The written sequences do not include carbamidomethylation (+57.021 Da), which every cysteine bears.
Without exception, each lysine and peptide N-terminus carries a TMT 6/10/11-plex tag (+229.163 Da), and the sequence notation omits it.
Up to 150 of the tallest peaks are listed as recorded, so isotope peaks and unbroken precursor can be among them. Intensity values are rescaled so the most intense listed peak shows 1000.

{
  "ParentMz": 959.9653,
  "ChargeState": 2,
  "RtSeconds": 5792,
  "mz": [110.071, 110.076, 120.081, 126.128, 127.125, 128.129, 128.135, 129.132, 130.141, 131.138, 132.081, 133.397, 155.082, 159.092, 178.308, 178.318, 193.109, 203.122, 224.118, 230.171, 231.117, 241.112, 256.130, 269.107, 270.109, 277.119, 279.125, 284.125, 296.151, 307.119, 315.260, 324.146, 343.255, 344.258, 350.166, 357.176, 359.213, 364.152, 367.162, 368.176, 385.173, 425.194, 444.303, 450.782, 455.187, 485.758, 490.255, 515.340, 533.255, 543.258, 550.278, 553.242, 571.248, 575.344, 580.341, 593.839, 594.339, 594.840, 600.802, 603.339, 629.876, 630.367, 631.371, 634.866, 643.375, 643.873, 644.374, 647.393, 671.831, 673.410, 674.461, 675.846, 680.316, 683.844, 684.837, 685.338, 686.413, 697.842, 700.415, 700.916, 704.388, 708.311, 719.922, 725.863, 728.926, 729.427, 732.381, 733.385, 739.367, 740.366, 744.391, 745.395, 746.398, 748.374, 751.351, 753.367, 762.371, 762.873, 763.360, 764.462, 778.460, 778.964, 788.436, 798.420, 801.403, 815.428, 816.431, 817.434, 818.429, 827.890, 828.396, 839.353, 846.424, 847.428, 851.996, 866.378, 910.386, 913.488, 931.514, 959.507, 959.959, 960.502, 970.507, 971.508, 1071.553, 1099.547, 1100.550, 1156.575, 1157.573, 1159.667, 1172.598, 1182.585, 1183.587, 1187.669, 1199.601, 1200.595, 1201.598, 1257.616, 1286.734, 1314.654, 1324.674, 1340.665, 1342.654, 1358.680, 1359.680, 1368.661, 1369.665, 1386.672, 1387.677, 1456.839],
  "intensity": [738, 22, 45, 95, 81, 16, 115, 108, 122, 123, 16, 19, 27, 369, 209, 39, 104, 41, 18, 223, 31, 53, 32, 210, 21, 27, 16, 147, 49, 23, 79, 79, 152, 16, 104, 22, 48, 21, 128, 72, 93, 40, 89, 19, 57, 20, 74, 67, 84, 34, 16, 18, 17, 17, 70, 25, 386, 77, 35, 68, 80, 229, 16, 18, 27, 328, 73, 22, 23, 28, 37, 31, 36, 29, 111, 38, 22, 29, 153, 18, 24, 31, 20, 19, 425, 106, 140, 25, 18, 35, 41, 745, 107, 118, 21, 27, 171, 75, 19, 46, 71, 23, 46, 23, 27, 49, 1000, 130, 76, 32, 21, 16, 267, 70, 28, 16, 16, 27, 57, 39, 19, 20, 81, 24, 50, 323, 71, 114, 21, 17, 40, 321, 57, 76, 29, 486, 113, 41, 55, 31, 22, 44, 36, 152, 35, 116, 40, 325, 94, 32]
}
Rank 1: ITADDAPGETWHMVF
How sure: very high, 99%
Other possibilities: nothing close
Precursor error: +1.4 ppm
Termini: one end was not made by the enzyme
Labelled peaks: 533.255 y4; 343.255 b1; 444.303 b2; 515.340 b3; 630.367 b4; 745.395 b5; 816.431 b6; 913.488 b7; 970.507 b8; 1099.547 b9; 1200.595 b10; 1386.672 b11; 762.371 b12++; 827.890 b13++; 798.420 b6-H2O; 1182.585 b10-H2O; 1368.661 b11-H2O; 753.367 b12-H2O++; 315.260 a1; 788.436 a6; 1071.553 a9; 1172.598 a10; 1358.680 a11; 155.082 internal-PG; 203.122 internal-MV-CO; 231.117 internal-MV; 241.112 internal-HM-CO; 269.107 internal-HM; 284.125 internal-DAP; 296.151 internal-WH-CO; 324.146 internal-WH; 368.176 internal-HMV; 385.173 internal-PGET; 425.194 internal-TWH; 455.187 internal-WHM; 571.248 internal-PGETW; 708.311 internal-PGETWH; 110.071 imm H; 120.081 imm F; 159.092 imm W; 230.171 cleaved tag; 126.128 reporter ion; 127.125 reporter ion; 128.129 reporter ion; 128.135 reporter ion; 129.132 reporter ion; 130.141 reporter ion; 131.138 reporter ion; 270.109 internal-HM isotope; 344.258 b1 isotope; 631.371 b4 isotope; 746.398 b5 isotope; 762.873 b12++ isotope; 817.434 b6 isotope; 828.396 b13++ isotope; 971.508 b8 isotope; 1100.550 b9 isotope; 1183.587 b10-H2O isotope; 1201.598 b10 isotope; 1359.680 a11 isotope; 1369.665 b11-H2O isotope; 1387.677 b11 isotope

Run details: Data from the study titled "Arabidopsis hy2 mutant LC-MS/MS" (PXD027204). Origin (species): Arabidopsis thaliana. Experimental condition: strain: Col-4; material: seedlings; genotype: wild type; medium: half-strength Murashige and Skoog, 1% sucrose, agar; fraction: 5. Proteins were digested with trypsin. Spectra were acquired by HCD fragmentation; the instrument was Orbitrap Fusion Lumos.